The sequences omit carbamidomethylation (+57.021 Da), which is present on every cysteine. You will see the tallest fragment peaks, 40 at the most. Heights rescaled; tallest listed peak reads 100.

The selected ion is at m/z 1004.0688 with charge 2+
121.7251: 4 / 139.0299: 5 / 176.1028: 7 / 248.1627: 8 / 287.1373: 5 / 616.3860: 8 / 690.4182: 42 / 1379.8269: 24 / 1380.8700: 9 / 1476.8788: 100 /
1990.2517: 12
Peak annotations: y2 248.1627 | y14 1379.8269 | y14^2 690.4182 | y15 1476.8788 | int. TGQ 287.1373
Match: LMTGQPPPLVLTGNLGAVTK 60%

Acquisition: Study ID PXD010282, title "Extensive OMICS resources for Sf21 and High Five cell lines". Species listed for the study: Spodoptera frugiperda and Trichoplusia ni. Experimental condition: strain: High Five; material: cells; extract: tryptic peptides, high pH reversed-phase prefractionated; method: MaxQuant Andromeda peak list, HCD FTMS. Digestion enzyme: trypsin. Processing: isotope clusters collapsed and converted to charge 1; other peaks left as measured.